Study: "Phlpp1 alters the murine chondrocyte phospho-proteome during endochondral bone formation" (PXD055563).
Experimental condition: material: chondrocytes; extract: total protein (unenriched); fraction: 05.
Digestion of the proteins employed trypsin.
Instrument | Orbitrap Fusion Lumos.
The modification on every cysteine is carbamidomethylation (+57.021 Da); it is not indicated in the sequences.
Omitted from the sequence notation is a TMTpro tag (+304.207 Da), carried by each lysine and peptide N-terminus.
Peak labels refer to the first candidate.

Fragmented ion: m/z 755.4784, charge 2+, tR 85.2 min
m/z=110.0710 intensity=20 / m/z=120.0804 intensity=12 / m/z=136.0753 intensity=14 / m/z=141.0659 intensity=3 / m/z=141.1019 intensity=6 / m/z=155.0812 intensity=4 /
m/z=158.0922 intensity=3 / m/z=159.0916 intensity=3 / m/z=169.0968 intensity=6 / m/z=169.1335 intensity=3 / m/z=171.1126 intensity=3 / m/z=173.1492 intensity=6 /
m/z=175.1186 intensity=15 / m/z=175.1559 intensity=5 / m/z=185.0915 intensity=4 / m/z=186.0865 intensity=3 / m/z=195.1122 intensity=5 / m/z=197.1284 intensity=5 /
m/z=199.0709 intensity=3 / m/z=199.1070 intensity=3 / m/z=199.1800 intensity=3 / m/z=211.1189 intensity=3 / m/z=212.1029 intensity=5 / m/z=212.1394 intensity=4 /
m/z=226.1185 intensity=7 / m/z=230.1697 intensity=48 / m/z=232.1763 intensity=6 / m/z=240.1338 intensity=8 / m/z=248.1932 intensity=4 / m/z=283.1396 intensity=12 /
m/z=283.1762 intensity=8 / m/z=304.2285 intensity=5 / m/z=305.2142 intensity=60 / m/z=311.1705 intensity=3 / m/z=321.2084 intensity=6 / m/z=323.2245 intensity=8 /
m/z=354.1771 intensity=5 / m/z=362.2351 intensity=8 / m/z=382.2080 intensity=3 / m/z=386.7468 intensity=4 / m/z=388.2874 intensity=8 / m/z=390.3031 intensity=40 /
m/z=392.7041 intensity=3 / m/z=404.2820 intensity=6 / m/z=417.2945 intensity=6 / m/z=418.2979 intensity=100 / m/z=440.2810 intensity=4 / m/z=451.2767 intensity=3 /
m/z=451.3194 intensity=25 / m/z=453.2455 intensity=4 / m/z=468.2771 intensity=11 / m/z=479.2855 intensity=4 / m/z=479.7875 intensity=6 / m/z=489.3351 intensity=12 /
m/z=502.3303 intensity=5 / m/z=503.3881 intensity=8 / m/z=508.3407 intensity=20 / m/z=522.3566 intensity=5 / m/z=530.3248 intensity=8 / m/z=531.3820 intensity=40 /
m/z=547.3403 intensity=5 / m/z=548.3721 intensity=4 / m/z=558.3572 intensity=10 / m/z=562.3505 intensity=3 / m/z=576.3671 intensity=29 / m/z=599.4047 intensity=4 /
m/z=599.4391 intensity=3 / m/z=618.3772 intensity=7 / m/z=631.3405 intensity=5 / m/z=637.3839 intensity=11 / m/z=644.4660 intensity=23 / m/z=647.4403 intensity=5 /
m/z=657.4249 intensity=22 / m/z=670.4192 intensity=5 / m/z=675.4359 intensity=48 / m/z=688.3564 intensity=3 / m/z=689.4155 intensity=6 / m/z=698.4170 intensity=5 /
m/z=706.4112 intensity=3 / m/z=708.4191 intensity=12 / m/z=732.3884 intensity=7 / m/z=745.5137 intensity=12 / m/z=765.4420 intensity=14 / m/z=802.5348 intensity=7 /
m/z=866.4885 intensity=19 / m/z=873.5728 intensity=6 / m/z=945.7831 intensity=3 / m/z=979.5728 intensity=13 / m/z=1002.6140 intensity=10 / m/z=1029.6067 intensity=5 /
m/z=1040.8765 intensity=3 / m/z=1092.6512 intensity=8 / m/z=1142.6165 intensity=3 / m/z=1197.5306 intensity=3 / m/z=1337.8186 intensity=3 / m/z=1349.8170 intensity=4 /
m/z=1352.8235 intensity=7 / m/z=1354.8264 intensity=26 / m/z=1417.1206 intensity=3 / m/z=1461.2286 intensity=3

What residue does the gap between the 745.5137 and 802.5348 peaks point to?
Taking the difference yields 57.0211, in agreement with glycine (G), residue mass 57.0215.

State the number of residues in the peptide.
Peptide length = 9 residues.

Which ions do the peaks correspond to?
451.3194 = y1, 508.3407 = y2, 637.3839 = y3, 708.4191 = y4, 765.4420 = y5, 866.4885 = y6, 979.5728 = y7, 1092.6512 = y8, 418.2979 = b1, 531.3820 = b2, 644.4660 = b3, 745.5137 = b4, 802.5348 = b5, 873.5728 = b6, 1002.6140 = b7, 390.3031 = a1, 503.3881 = a2, 305.2142 = intact tag

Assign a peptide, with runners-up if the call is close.
LILTGAEGK - 99%